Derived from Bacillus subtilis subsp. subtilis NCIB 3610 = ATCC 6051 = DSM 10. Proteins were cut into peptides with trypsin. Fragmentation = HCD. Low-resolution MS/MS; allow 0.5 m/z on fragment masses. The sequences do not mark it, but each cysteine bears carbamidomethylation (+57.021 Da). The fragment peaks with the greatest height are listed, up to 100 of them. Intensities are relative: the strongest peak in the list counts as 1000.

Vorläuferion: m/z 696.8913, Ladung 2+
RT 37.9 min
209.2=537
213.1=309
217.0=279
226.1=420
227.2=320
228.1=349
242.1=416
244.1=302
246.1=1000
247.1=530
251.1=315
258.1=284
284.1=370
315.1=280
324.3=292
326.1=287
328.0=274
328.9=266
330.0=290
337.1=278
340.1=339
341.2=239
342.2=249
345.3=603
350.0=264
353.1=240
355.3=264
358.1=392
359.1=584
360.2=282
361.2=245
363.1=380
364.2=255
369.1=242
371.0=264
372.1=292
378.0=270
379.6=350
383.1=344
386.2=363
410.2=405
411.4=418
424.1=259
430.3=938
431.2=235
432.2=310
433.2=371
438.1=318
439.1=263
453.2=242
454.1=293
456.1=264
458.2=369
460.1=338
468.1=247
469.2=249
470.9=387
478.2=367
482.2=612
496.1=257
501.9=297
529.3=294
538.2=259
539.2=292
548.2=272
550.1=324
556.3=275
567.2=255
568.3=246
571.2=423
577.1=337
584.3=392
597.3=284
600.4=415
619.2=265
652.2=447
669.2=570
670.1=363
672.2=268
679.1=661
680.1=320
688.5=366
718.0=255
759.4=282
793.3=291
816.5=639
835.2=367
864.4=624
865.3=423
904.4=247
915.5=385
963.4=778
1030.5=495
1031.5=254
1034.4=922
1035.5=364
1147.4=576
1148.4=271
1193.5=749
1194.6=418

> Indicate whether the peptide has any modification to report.
No.

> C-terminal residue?
Lysine [K].

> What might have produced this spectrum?
KAYDVSEAVALVK, probability 0.99

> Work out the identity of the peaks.
m/z 228.1: y2-H2O
m/z 246.1: y2
m/z 342.2: y3-NH3
m/z 359.1: y3
m/z 363.1: b3
m/z 430.3: y4
m/z 431.2: y4 13C
m/z 460.1: b4-H2O
m/z 478.2: b4
m/z 529.3: y5
m/z 577.1: b5
m/z 597.3: y11++
m/z 600.4: y6
m/z 793.3: b7
m/z 816.5: y8
m/z 864.4: b8
m/z 865.3: b8 13C
m/z 915.5: y9
m/z 963.4: b9
m/z 1030.5: y10
m/z 1031.5: y10 13C
m/z 1034.4: b10
m/z 1035.5: b10 13C
m/z 1193.5: y11
m/z 1194.6: y11 13C

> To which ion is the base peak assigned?
mz=246.1; ion=y2; description=the last 2 residues (VK), charge 1+

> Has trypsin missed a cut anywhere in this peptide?
It contains 1, located after K1.

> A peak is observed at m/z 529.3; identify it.
You are looking at y5 at m/z 529.3, which corresponds to the last 5 residues (VALVK), charge 1+.

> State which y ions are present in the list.
y2, y3, y4, y5, y6, y8, y9, y10 and y11.